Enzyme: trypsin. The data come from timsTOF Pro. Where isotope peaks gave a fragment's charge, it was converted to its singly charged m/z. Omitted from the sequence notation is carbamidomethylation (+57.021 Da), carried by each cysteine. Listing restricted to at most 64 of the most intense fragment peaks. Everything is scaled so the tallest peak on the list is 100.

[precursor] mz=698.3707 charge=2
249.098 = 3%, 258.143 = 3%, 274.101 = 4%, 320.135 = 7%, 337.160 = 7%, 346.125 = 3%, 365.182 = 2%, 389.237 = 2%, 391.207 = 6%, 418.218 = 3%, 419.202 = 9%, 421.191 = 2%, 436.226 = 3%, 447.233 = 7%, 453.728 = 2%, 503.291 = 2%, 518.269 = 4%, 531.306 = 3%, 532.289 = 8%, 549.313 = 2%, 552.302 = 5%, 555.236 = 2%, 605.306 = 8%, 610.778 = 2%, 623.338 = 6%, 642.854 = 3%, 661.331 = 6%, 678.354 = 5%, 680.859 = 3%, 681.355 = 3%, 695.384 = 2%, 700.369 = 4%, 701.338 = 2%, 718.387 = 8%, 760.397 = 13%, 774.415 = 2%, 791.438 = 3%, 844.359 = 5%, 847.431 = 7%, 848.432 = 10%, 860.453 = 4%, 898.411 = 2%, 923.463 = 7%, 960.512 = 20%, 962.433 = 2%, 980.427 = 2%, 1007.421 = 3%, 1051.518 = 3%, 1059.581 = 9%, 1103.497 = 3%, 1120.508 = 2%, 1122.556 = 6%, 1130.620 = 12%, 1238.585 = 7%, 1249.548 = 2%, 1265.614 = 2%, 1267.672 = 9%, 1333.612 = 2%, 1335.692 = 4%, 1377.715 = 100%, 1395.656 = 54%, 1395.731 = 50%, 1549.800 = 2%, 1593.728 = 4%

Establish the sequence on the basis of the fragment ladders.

Precursor record: m/z 698.3707 | charge 2+ | neutral mass 1394.727 Da.

Beginning at water plus a proton (19.018), read the y ions from the C-terminus:
y ion 447.233: +428.215 = a stretch that the mass alone does not identify
y ion 518.269: +71.036 = A
y ion 605.306: +87.037 = S
y ion 718.387: +113.081 = L/I
y ion 847.431: +129.044 = E
y ion 960.512: +113.081 = L/I
y ion 1059.581: +99.069 = V
y ion 1130.620: +71.039 = A
y ion 1267.672: +137.052 = H
Final y -> MH+: 128.06 = Q

Series: b; read from: N-terminus; start: a proton (1.007):
b ion 337.160: +336.153 = a stretch that the mass alone does not identify
b ion 436.226: +99.066 = V
b ion 549.313: +113.087 = L/I
b ion 678.354: +129.041 = E
b ion 791.438: +113.084 = L/I

Combined: QHAVLELSA{428.215}. These steps give only the mass of each gap. L = Leu or Ile.

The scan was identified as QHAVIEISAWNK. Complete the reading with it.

The gap of 428.215 is WNK, calculated 428.217.
Whole peptide: calculated 1394.731 Da, measured 1394.727.

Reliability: confident
Labelled peaks: [(249.10, "b2-NH3"), (320.14, "b3-NH3"), (337.16, "b3"), (418.22, "b4-H2O"), (419.20, "b4-NH3"), (436.23, "b4"), (447.23, "y3"), (518.27, "y4"), (531.31, "b5-H2O"), (532.29, "b5-NH3"), (549.31, "b5"), (605.31, "y5"), (661.33, "b6-NH3"), (678.35, "b6"), (700.37, "y6-H2O"), (718.39, "y6"), (774.42, "b7-NH3"), (791.44, "b7"), (847.43, "y7"), (860.45, "b8-H2O"), (960.51, "y8"), (1059.58, "y9"), (1130.62, "y10"), (1267.67, "y11"), (1395.73, "parent")]